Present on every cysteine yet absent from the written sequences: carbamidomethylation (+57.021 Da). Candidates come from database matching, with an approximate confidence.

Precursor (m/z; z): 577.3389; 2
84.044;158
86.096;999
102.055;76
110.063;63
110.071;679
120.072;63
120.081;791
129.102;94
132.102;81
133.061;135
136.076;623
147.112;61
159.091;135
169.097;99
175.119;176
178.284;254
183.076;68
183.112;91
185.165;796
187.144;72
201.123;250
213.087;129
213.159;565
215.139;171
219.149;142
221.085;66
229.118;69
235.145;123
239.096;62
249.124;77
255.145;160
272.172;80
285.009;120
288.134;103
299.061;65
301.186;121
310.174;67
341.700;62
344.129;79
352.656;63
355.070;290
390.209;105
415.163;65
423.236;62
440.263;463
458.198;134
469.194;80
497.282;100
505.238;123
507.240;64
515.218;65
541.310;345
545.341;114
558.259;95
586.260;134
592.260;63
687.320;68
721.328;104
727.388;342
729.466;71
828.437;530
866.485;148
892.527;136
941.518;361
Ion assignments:
175.119: y1+
272.172: y2+
440.263: y4+
541.310: y5+
727.388: y6+
828.437: y7+
941.518: y8+
213.159: b2+
255.145: y2-NH3+
423.236: y4-NH3+
185.165: a2+
169.097: internal PA
187.144: internal IT-CO
215.139: internal IT
288.134: internal TW
86.096: imm. L/I
159.091: imm. W
Sequences that fit: {"IVITWTPAPR": "99%"}
Mods: none; Intensity explained: 45%; Bonds covered: 7 of 9; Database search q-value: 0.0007; Residues the ladder does not order: I1-V2, P7-A8

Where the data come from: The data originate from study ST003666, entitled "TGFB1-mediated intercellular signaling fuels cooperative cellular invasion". Source organism: Homo sapiens. Recorded for this sample: material: conditioned medium; strain: leader subpopulation. Digestion: trypsin. MS/MS on Thermo Orbitrap Fusion Lumos Tribrid, fragmentation by HCD.